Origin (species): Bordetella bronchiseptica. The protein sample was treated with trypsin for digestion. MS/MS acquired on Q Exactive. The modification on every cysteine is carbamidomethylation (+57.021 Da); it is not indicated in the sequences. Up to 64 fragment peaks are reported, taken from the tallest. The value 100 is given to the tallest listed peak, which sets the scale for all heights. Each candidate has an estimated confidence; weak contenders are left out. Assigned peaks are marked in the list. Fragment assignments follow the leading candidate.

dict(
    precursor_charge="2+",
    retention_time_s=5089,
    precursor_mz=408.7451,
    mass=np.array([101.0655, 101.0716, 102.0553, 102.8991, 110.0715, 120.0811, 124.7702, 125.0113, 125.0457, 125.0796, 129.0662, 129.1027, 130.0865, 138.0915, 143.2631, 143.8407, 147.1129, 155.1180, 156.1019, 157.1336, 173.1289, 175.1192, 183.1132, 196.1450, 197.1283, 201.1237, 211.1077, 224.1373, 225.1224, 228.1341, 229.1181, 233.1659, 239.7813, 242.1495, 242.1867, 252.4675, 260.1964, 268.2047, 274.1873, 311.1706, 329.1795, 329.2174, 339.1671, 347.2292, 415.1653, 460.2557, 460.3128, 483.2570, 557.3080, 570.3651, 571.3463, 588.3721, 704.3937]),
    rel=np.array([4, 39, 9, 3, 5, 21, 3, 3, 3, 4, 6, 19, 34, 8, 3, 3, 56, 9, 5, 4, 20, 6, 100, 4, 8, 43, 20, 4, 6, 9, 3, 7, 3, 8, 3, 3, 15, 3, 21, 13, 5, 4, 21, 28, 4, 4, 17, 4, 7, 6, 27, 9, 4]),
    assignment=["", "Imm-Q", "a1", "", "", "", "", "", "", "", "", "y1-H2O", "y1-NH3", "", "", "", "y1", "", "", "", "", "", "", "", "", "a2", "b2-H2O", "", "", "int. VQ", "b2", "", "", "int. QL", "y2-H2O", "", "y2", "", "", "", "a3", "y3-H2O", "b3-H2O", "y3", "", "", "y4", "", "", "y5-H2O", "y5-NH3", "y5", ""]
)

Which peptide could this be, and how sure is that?
EVQLSIK
Match probability: 99%

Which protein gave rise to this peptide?
Small ribosomal subunit protein uS13 (rpsM, Q7WRA0), residues 72 to 78.

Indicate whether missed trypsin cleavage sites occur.
No.

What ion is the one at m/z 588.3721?
m/z 588.3721 is labelled y5, which refers to the last 5 residues (QLSIK), charge 1+.